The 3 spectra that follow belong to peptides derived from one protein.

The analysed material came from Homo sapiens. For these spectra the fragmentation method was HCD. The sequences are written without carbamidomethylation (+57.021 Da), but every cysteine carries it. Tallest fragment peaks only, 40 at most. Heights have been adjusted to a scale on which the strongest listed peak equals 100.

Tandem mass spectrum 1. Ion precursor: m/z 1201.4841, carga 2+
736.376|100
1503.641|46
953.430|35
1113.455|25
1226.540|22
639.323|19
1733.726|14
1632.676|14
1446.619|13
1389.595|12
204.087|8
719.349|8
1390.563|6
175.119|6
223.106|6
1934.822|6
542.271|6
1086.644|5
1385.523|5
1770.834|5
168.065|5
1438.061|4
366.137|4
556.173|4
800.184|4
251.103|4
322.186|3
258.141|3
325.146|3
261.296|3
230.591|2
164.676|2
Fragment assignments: 175.119 is y1+ +R, 322.186 is y2+ +F, 542.271 is y4+ +GY, 639.323 is y5+ +P, 736.376 is y6+ +P, 953.430 is y8+ +GC, 1113.455 is y9+ +C, 1226.540 is y10+ +L, 1389.595 is y11+ +Y, 1446.619 is y12+ +G, 1503.641 is y13+ +G, 1632.676 is y14+ +E, 1733.726 is y15+ +T, 1934.822 is y17+ +SN, 251.103 is b2+ +SY, 719.349 is y6-NH3+, 223.106 is a2+
Interpretation: SYGCSNTEGGYLCGCPPGYFR
Estimated probability: 99%

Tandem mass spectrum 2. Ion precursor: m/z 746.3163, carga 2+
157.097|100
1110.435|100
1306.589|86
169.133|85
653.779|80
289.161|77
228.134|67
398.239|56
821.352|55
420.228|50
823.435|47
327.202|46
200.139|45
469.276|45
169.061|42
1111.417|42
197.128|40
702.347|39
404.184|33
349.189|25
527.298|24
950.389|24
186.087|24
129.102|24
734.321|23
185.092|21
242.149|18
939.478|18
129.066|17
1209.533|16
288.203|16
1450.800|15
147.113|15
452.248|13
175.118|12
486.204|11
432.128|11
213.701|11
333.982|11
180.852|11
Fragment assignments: 175.118 is y1+ +R, 289.161 is y3+ +GG, 404.184 is y4+ +N[Deamidated], 734.321 is y7+ +GCL, 821.352 is y8+ +S, 950.389 is y9+ +E, 1110.435 is y10+ +C, 653.779 is y12++ +PV, 186.087 is b2+ +GQ, 169.061 is b2-NH3+
Interpretation: GQPVCESGCLN[Deamidated]GGR
Estimated probability: 99%

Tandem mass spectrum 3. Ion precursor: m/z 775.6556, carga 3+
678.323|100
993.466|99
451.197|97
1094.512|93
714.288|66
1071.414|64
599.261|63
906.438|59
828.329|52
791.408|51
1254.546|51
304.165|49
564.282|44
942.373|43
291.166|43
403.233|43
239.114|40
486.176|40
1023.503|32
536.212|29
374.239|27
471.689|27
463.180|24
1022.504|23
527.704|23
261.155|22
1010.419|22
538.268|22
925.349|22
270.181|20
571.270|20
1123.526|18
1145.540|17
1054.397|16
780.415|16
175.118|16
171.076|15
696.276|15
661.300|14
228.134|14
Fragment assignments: 291.166 is y3+ +GSK, 451.197 is y4+ +C, 564.282 is y5+ +L, 678.323 is y6+ +N, 791.408 is y7+ +I, 906.438 is y8+ +D, 993.466 is y9+ +S, 1094.512 is y10+ +T, 1254.546 is y11+ +C, 239.114 is b2+ +HT, 486.176 is b4+ +SC, 599.261 is b5+ +I, 714.288 is b6+ +D, 828.329 is b7+ +N, 942.373 is b8+ +N, 471.689 is b8++, 1071.414 is b9+ +E, 536.212 is b9++, 661.300 is y6-NH3+, 696.276 is b6-H2O+, 925.349 is b8-NH3+, 463.180 is b8-NH3++, 1054.397 is b9-NH3+, 527.704 is b9-NH3++, 228.134 is internal IN
Interpretation: HTSCIDNNECTSDINLCGSK
Estimated probability: 99%

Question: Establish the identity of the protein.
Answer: Fibrillin-1 (FBN1, P35555).